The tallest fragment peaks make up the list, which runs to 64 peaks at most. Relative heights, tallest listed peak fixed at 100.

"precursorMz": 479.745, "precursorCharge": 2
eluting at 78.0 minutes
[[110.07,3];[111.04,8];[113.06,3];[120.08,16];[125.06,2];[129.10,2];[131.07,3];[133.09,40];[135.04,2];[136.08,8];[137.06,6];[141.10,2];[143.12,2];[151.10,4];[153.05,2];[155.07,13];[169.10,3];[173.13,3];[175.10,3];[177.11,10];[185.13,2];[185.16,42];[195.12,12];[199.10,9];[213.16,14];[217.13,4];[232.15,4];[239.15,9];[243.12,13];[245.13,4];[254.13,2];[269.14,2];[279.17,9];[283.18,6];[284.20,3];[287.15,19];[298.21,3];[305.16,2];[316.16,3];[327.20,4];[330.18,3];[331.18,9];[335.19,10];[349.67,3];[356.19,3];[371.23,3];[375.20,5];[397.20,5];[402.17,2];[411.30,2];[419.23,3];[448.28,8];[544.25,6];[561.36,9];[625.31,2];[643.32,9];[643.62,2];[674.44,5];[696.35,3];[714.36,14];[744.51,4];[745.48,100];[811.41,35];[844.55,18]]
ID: FPAVGMHSL [very high, 99%]
Formula: C44H67N11O11S
Calculated monoisotopic mass: 957.4742 Da
Matched intensity: 19%
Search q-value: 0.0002
Taxon: Homo sapiens
Order taken from the database: G5-M6, H7-L9
Identified fragments:
110.07,Imm-H
120.08,Imm-F
217.13,a2
245.13,b2
316.16,b3
356.19,y3
397.20,y8-H2O++
544.25,y5
625.31,y6-H2O
643.32,y6
696.35,y7-H2O
714.36,y7
811.41,y8

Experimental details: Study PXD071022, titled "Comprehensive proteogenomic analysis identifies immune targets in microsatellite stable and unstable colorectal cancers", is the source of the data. Sample origin: Homo sapiens. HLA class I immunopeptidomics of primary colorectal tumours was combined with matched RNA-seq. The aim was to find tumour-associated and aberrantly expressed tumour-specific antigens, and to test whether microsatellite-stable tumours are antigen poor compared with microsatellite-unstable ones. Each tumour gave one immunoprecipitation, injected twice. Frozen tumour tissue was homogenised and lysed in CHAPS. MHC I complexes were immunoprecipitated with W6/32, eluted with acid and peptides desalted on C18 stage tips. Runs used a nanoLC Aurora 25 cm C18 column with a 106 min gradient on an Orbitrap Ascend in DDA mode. Sample details: material: primary tumor tissue (colon); clinical group: colorectal adenocarcinoma; extract: HLA class I peptides (W6/32 immunoprecipitation). Take into account that no protease digestion was applied to these peptides. The instrument in this experiment was Orbitrap Ascend.